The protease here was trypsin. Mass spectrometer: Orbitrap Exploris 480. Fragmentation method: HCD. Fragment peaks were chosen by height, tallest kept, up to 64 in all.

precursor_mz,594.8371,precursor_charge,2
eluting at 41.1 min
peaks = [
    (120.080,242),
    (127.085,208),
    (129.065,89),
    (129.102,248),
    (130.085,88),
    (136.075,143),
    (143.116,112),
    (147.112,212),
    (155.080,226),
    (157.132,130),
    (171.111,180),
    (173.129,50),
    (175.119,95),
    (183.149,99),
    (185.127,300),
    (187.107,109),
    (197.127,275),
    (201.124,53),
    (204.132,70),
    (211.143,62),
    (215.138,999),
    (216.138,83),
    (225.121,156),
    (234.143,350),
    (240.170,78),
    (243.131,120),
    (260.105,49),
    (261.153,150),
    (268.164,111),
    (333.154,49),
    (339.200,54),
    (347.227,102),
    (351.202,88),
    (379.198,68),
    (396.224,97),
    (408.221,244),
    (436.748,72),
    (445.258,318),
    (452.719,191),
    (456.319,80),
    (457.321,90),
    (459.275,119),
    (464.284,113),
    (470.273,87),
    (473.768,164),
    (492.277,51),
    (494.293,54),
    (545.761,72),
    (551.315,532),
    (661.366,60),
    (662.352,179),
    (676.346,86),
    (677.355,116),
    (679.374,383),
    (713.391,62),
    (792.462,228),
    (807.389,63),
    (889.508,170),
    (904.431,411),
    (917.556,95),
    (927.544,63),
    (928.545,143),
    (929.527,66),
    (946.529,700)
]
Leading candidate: EIGPLQGFISK, 99%
Mods: none
Formula: C55H89N13O16
Matched intensity: 65%
Stretches of unproven order: E1-I2
Marked peaks: 215.14 is a2; 946.53 is y9; 551.32 is y5; 679.37 is y6; 234.14 is y2; 445.26 is y8++; 129.10 is y1-H2O; 120.08 is immonium F; 792.46 is y7; 155.08 is int(GP); 147.11 is y1; 127.09 is int(GP-CO); 171.11 is int(IG); 662.35 is y6-NH3; 889.51 is y8; 473.77 is y9++; 225.12 is b2-H2O; 243.13 is b2; 677.36 is b7-H2O; 143.12 is int(IG-CO); 268.16 is int(IGP); 347.23 is y3; 183.15 is int(PL-CO); 396.22 is int(GPLQ); 130.09 is y1-NH3; 436.75 is y8-NH3++; 379.20 is b4-H2O; 211.14 is int(PL); 661.37 is y6-H2O; 494.29 is y4; 339.20 is int(PLQ); 201.12 is int(IS); 492.28 is b5-H2O; 173.13 is int(IS-CO); 333.15 is int(QGF)